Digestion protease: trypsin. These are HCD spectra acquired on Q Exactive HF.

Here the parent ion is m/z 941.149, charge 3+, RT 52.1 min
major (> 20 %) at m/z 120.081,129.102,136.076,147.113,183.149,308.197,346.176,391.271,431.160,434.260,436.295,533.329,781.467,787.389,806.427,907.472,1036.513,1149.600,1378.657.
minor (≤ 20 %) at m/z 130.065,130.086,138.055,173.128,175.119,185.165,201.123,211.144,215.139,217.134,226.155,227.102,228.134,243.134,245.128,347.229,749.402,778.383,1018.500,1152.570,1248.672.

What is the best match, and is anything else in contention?
KPPLPFTPGM[Oxidation]EFSGAVLETGTDVSTVK
Match probability: 98%

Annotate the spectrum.
Imm-F = 120.081, y1-H2O = 129.102, y1-NH3 = 130.086, y1 = 147.113, TV-CO internal = 173.128, PL-CO internal = 183.149, TV internal = 201.123, PL internal = 211.144, LE-CO internal = 215.139, PF-CO internal = 217.134, b2 = 226.155, GAV internal = 228.134, LE internal = 243.134, PF internal = 245.128, PPL internal = 308.197, PFT internal = 346.176, y3 = 347.229, PGM[Oxidation]E internal = 431.160, y4 = 434.260, b4 = 436.295, y5 = 533.329, y7 = 749.402, b15-H2O^2 = 778.383, b7 = 781.467, b15^2 = 787.389, y8 = 806.427, y9 = 907.472, y10-H2O = 1018.500, y10 = 1036.513, y11 = 1149.600, y12 = 1248.672

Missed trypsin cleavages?
Zero.